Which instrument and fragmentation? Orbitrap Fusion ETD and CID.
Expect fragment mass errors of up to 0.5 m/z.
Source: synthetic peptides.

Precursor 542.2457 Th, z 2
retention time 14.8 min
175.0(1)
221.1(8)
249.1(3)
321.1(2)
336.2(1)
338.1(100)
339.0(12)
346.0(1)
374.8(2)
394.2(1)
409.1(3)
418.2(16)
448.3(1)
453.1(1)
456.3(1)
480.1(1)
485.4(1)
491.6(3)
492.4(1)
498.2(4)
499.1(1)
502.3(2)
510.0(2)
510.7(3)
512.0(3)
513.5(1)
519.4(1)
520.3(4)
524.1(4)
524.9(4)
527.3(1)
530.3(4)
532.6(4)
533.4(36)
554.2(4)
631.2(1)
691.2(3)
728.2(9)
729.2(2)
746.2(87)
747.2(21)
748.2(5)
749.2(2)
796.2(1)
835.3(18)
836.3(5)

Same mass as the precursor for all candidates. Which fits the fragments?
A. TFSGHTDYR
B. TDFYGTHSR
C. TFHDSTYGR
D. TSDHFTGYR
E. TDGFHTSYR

A: TFSGHTDYR.

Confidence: confident, 99%
Labelled peaks:
338.1	y2
453.1	y3
554.2	y4
691.2	y5
835.3	y7
418.2	y7(2+)
491.6	y8(2+)
249.1	b2
530.3	b5
631.2	b6
746.2	b7
409.1	y7-H2O(2+)
728.2	b7-H2O
221.1	a2
533.4	parent-H2O(2+)
747.2	b7 iso1
836.3	y7 iso1